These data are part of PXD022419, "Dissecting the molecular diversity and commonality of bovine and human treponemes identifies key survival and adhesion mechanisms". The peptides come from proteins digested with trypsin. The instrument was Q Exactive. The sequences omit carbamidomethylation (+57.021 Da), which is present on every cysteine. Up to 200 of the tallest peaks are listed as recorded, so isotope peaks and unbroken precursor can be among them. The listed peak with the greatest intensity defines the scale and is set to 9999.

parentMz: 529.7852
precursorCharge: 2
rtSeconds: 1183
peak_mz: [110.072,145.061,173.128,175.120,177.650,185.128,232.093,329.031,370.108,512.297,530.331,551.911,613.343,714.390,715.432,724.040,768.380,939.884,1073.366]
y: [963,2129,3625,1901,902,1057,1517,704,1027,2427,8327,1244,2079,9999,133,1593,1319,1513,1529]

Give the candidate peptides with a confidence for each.
SGSITTSHLR 99%

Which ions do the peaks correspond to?
immonium H 110.072; b2 145.061; y1 175.120; b3 232.093; y4 512.297; y5 613.343; y6 714.390

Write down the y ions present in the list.
y1, y4, y5 and y6.

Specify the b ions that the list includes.
b2 and b3.